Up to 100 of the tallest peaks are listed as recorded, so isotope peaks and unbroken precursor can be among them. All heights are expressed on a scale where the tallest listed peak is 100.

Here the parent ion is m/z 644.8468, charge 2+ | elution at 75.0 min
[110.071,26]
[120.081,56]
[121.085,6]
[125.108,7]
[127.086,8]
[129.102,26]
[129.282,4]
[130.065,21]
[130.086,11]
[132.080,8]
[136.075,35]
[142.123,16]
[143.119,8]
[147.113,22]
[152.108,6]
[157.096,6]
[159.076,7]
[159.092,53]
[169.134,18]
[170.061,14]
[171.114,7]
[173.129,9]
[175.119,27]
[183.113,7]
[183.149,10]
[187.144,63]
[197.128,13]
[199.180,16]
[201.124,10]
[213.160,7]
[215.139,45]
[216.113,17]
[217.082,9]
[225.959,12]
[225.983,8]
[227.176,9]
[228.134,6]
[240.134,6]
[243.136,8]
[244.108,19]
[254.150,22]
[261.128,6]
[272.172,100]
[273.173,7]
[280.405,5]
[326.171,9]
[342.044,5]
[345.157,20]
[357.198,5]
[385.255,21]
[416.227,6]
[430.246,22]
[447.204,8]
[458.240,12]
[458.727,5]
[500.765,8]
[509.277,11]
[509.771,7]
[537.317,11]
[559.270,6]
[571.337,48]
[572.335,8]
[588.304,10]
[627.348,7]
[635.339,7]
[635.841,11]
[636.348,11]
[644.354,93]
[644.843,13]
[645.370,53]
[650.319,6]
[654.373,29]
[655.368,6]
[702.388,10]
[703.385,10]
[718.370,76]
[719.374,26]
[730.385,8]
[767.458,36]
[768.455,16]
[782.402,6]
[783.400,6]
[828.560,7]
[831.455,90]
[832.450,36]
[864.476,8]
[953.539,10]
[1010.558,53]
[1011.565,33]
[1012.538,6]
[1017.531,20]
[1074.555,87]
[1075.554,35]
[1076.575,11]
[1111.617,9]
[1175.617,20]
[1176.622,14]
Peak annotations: y1 175.119, y2 272.172, y3 385.255, y4 571.337, y6 831.455, y6 2+ 416.227, y7 2+ 509.277, y8 1074.555, y9 1175.617, y9 2+ 588.304, b2 215.139, b4 458.240, b6 718.370, b8 1017.531, y5-CH4SO 654.373, y6-CH4SO 767.458, y7-CH4SO 953.539, y7-NH3 2+ 500.765, y8-CH4SO 1010.558, b2-H2O 197.128, b3-H2O 254.150, a2 187.144, a4 430.246, precursor-H2O 2+ 635.841, TG internal 159.076, GW-CO internal 216.113, GW internal 244.108, LM[Oxidation] internal 261.128, TGW internal 345.157, WLM[Oxidation] internal 447.204, imm. W 159.092, y2 isotope 273.173, y4 isotope 572.335, precursor-H2O 2+ isotope 636.348, b6 isotope 719.374, y6-CH4SO isotope 768.455, y8-CH4SO isotope 1011.565, y8 isotope 1075.554, y9 isotope 1176.622
Possible peptides: {"LTGWLM[Oxidation]WLPR": "99%"}
Modified residues: oxidation on M6 | Error: -0.6 ppm | Explained intensity: 59% | Cleavages seen: 8 of 9 | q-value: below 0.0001 | Order not shown by the fragments: L5-M6

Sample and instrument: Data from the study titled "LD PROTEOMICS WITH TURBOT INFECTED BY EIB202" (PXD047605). Material from Scophthalmus maximus was analysed. Recorded for this sample: material: liver lipid droplets; time: 48 hours post-injection; treatment: PBS injection (control). Proteins were cut into peptides with trypsin. Acquisition: HCD on Q Exactive HF.